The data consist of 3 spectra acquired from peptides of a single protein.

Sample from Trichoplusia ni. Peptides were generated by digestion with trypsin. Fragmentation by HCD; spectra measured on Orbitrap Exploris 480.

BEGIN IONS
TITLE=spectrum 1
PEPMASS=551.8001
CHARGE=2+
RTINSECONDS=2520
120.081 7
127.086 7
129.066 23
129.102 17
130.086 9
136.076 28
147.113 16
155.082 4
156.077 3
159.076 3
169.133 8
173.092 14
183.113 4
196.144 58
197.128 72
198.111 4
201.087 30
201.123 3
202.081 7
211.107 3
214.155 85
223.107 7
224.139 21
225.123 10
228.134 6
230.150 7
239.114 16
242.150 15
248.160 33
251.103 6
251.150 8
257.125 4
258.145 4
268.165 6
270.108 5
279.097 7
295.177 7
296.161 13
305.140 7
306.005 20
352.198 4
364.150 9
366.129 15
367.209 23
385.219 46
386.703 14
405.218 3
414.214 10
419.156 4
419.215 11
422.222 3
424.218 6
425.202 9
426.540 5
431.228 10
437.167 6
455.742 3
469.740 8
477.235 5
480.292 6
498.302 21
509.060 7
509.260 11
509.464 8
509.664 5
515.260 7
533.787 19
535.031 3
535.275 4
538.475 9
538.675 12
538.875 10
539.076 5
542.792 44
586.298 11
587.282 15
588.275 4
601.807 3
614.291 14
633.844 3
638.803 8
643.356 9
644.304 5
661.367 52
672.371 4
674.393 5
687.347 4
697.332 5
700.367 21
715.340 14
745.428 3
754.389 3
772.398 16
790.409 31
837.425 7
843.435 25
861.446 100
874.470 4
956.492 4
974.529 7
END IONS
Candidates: {"QIAEYLHTK": "99%"}
Matched peaks:
  129.102 y1-H2O
  130.086 y1-NH3
  136.076 Imm-Y
  147.113 y1
  173.092 internal AE-CO
  201.087 internal AE
  214.155 a2
  224.139 b2-H2O
  225.123 b2-NH3
  230.150 y2-H2O
  239.114 internal HT
  242.150 b2
  248.160 y2
  251.150 internal LH
  295.177 b3-H2O
  296.161 b3-NH3
  352.198 internal LHT
  364.150 internal AEY
  367.209 y3-H2O
  385.219 y3
  386.703 y6-H2O^2
  414.214 internal YLH
  419.215 b7-H2O^2
  422.222 y7-H2O^2
  424.218 b4-H2O
  425.202 b4-NH3
  431.228 y7^2
  469.740 b8-H2O^2
  477.235 internal IAEY
  480.292 y4-H2O
  498.302 y4
  515.260 internal YLHT
  542.792 precursor-H2O^2
  587.282 b5-H2O
  643.356 y5-H2O
  661.367 y5
  700.367 b6-H2O
  772.398 y6-H2O
  790.409 y6
  837.425 b7-H2O
  843.435 y7-H2O
  861.446 y7
  974.529 y8

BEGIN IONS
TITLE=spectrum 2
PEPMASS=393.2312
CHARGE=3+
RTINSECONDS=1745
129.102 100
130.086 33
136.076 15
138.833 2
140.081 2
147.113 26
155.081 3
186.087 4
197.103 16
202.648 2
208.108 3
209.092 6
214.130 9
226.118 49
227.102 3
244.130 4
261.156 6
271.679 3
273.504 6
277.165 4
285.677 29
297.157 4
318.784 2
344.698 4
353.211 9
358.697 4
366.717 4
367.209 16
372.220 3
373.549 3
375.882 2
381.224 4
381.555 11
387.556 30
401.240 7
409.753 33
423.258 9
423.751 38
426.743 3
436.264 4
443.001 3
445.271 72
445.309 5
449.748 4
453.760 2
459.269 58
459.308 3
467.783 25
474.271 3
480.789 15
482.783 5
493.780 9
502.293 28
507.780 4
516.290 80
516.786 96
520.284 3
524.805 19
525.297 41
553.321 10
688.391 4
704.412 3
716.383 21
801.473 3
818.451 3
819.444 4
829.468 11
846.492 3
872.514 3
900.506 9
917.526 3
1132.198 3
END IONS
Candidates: {"GRISRYLANK": "99%"}
Matched peaks:
  129.102 y1-H2O
  130.086 y1-NH3
  136.076 Imm-Y
  147.113 y1
  186.087 internal AN
  197.103 b2-NH3
  214.130 b2
  244.130 y2-NH3
  261.156 y2
  277.165 b5-NH3^2
  285.677 b5^2
  358.697 b6-NH3^2
  367.209 b6^2
  387.556 precursor-NH3^3
  423.751 b7^2
  459.269 b8^2
  474.271 y8-NH3^2
  482.783 y8^2
  507.780 b9-NH3^2
  516.290 b9^2
  520.284 internal ISRY
  553.321 b5-NH3
  716.383 b6-NH3
  829.468 b7-NH3
  846.492 b7
  900.506 b8-NH3
  917.526 b8

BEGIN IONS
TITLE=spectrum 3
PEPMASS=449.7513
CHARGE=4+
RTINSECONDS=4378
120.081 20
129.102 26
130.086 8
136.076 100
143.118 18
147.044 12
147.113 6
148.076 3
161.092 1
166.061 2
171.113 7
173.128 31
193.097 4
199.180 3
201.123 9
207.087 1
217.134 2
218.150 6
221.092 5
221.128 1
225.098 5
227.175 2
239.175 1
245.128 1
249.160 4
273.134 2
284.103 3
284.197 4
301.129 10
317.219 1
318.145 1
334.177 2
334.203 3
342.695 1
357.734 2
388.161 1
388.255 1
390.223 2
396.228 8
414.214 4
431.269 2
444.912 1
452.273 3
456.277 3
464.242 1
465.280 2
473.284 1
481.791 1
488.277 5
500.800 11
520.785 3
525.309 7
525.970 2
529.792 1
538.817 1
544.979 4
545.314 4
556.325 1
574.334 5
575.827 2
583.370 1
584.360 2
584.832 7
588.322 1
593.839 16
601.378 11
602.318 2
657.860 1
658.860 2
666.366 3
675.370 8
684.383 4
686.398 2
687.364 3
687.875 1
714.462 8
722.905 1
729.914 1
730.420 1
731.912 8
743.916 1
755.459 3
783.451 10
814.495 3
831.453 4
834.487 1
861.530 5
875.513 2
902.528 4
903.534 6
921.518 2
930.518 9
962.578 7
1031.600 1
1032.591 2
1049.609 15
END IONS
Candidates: {"YGLLYHSTFIGRAGLK": "99%"}
Matched peaks:
  120.081 Imm-F
  129.102 y1-H2O
  130.086 y1-NH3
  136.076 Imm-Y
  143.118 internal GL-CO
  147.113 y1
  171.113 internal GL
  193.097 a2
  199.180 internal LL-CO
  207.087 internal HS-H2O
  221.092 b2
  225.098 internal HS
  227.175 internal LL
  273.134 internal YH-CO
  284.197 internal GLL
  301.129 internal YH
  317.219 y3
  334.177 b3
  357.734 y7^2
  388.161 internal YHS
  388.255 y4
  396.228 y11^3
  414.214 internal LYH
  431.269 y8^2
  473.284 y9-NH3^2
  481.791 y9^2
  488.277 y13^3
  525.309 y10^2
  525.970 y14^3
  544.979 y15^3
  545.314 y15^3 M+1
  584.832 y11-H2O^2
  593.839 y11^2
  601.378 y6
  666.366 y12-H2O^2
  675.370 y12^2
  714.462 y7
  722.905 y13-H2O^2
  731.912 y13^2
  861.530 y8
  962.578 y9
  1031.600 y10-H2O
  1032.591 y10-NH3
  1049.609 y10

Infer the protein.
Nucleolar protein 56 (LOC113494788, A0A7E5VL44).

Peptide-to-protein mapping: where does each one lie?
QIAEYLHTK (282-290), YGLLYHSTFIGRAGLK (350-365), GRISRYLANK (368-377).

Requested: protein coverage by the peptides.
8% coverage, from 35 of 459 residues.